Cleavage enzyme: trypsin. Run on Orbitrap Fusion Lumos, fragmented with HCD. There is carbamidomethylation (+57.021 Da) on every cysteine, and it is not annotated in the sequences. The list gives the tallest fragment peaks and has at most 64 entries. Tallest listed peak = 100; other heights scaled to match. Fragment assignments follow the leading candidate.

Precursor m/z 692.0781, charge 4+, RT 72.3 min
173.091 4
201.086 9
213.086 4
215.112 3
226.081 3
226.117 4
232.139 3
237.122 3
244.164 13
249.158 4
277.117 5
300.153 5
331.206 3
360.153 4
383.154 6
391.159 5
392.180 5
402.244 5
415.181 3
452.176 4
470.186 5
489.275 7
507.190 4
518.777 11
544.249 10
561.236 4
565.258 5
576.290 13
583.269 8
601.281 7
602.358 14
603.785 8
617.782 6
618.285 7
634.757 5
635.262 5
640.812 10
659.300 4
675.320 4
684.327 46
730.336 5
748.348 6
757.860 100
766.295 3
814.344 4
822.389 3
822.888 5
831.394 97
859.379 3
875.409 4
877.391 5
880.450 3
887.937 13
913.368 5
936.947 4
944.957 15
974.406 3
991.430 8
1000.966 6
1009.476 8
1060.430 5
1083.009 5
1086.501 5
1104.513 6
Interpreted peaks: 757.86 y13++, 831.39 y14++, 684.33 y12++, 944.96 y16++, 602.36 y6, 887.94 y15++, 576.29 y10++, 518.78 y9++, 640.81 y11++, 201.09 b2, 1009.48 y17++, 583.27 b6-H2O, 991.43 b9, 489.28 y5, 601.28 b6, 1000.97 y17-NH3++, 748.35 b7, 383.15 b4-H2O, 1104.51 b10, 877.39 b8, 402.24 y4, 277.12 internal FE, 1083.01 y18++, 1086.50 b10-H2O, 470.19 b5-H2O, 730.34 b7-H2O, 391.16 internal FEN, 392.18 internal YDL, 822.89 y14-NH3++, 173.09 a2, 675.32 y12-H2O++, 974.41 b9-NH3, 859.38 b8-H2O, 822.39 y14-H2O++, 232.14 y2, 331.21 y3, 880.45 y8, 215.11 y2-NH3
Call: EAAESLFENLFFSEDRYDLSAVGR (0.99)
Modified residues: none | Calculated monoisotopic mass: 2764.2980 Da | Precursor mass error: -5.3 ppm | Bonds covered: 17 of 23